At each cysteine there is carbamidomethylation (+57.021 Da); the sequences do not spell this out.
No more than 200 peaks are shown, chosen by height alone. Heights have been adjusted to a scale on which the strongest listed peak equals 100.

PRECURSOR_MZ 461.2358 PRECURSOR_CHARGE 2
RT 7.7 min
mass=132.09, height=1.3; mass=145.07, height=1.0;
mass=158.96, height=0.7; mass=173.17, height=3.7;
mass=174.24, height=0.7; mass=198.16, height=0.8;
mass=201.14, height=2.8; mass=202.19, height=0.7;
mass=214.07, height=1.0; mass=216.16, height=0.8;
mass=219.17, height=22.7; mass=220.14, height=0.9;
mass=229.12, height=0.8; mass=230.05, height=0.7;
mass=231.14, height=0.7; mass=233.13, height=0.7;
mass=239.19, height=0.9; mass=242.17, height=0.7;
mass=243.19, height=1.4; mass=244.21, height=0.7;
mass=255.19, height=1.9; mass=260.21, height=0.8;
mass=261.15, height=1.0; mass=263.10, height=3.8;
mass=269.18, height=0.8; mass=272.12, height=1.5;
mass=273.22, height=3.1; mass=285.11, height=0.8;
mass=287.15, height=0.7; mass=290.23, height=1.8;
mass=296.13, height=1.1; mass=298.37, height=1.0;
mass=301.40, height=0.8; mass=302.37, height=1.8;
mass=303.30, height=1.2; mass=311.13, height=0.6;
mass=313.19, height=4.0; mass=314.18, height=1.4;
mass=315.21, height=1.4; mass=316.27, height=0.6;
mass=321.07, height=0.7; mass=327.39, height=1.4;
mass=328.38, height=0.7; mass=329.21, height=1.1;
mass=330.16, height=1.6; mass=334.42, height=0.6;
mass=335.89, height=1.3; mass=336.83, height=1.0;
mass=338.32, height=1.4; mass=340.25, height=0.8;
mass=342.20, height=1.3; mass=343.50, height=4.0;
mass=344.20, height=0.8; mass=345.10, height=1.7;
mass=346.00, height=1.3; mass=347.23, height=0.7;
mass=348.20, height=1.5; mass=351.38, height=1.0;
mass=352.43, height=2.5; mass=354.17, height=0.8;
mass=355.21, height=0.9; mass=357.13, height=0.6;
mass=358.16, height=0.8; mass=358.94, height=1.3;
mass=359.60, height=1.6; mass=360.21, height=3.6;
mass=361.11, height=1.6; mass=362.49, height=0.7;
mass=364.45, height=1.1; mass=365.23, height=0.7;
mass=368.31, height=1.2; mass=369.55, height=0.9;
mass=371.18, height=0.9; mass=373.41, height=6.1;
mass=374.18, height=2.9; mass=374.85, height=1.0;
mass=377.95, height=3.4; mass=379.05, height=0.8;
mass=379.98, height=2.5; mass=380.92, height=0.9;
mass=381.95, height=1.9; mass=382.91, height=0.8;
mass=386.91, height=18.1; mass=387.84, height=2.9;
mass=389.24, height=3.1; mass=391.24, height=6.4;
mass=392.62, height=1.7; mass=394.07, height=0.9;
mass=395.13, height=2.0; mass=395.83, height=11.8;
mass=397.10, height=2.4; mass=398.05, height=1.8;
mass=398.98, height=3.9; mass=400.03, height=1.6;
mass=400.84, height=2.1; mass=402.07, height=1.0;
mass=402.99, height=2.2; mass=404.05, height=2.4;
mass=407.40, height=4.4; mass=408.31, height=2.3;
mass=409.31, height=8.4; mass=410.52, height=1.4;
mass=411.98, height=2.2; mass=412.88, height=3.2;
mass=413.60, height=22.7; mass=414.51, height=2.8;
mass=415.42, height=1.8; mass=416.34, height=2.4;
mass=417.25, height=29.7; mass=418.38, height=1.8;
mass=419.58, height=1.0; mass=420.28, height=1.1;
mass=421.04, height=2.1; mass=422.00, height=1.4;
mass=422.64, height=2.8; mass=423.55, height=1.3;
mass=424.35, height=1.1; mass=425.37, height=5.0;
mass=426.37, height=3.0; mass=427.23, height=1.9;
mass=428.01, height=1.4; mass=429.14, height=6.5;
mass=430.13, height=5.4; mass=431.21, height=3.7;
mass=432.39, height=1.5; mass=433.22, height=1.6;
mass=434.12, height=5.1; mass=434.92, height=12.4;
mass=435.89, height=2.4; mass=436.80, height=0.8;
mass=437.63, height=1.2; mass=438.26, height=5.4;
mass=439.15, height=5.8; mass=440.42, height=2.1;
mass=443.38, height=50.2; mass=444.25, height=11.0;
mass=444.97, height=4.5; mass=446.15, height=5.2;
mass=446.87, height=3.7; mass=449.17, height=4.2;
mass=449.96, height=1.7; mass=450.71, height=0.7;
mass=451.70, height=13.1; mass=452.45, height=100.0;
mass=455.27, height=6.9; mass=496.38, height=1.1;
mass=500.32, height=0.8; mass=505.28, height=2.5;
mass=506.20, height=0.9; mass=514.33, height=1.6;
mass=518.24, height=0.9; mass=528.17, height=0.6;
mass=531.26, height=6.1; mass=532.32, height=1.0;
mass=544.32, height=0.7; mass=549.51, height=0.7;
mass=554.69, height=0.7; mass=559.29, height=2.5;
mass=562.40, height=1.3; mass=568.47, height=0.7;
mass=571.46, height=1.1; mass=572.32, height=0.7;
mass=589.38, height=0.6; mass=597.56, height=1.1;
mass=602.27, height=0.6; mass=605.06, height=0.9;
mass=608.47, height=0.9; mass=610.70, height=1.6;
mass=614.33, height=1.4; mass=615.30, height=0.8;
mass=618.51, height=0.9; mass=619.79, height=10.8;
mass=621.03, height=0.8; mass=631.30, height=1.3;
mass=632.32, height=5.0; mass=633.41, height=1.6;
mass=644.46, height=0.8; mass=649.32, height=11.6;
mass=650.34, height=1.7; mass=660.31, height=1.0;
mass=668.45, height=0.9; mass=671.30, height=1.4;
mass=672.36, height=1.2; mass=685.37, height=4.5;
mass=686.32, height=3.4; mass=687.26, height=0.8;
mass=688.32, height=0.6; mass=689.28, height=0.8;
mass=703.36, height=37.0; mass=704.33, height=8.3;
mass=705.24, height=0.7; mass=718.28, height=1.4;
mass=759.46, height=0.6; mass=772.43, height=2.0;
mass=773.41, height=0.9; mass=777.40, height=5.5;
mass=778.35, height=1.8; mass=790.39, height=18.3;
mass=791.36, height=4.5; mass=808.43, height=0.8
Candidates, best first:
1) GSKSGNTASL (high, 99%)
PTMs: none
Molecular formula: C36H64N12O16
Calculated monoisotopic mass: 920.4563 Da
Share of listed intensity explained: 39%
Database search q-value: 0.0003
Peptide ends: one end was not made by the enzyme
Order taken from the database: G1-S2, T7-A8
Peaks accounted for: 201.14 [y2-H2O]; 219.17 [y2]; 273.22 [b3]; 360.21 [b4]; 391.24 [y4]; 395.83 [b9^2]; 417.25 [b5]; 418.38 [b5 iso1]; 452.45 [precursor-H2O^2]; 505.28 [y5]; 506.20 [y5 iso1]; 531.26 [b6]; 532.32 [b6 iso1]; 649.32 [y7]; 650.34 [y7 iso1]; 685.37 [b8-H2O]; 703.36 [b8]; 704.33 [b8 iso1]; 777.40 [y8]; 778.35 [y8 iso1]; 790.39 [b9]; 791.36 [b9 iso1]

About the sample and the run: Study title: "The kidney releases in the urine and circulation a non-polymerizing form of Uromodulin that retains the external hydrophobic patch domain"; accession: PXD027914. The origin of the sample is Homo sapiens. Recorded for this sample: method: Orbitrap Fusion Lumos, chymotrypsin digest, CID. The protease here was chymotrypsin. The experiment used CID for fragmentation. The fragment scans are low resolution (about ±0.5 m/z).